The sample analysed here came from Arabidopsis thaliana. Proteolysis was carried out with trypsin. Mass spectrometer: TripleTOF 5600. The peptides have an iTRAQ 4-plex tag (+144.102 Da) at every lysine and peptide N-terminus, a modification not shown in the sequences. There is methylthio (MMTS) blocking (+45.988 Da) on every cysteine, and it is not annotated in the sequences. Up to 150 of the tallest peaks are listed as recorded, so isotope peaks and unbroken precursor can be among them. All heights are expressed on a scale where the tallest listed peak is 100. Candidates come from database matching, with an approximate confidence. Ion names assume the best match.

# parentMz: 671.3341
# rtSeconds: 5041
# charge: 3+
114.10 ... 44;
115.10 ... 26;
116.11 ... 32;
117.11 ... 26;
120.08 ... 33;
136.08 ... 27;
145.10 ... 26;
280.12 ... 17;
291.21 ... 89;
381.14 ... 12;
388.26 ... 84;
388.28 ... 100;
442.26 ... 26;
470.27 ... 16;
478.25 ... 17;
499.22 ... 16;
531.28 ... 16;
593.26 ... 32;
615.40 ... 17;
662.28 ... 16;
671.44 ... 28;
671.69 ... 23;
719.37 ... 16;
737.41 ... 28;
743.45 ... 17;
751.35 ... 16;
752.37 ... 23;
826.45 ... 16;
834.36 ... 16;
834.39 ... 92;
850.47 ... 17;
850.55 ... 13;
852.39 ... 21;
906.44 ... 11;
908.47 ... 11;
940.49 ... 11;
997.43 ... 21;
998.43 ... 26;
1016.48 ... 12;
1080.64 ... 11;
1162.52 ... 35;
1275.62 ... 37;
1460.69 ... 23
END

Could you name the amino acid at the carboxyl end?
K, that is, lysine.

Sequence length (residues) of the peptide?
Length: 15 residues.

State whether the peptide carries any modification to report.
No.

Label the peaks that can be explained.
tag reporter = 116.11, tag reporter = 117.11, imm Y = 136.08, y1 = 291.21, y2 = 388.28, b3 = 478.25, b4 = 593.26, b5-H2O = 662.28, y5-H2O = 719.37, y5 = 737.41, b6 = 751.35, b7-H2O = 834.39, y6 = 850.47, b7 = 852.39, b8-H2O = 997.43, b8-H2O iso1 = 998.43, b9 = 1162.52, b10 = 1275.62

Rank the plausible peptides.
1. FDADSATYFLDSFPK 99%

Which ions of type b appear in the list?
b3, b4, b6, b7, b9 and b10.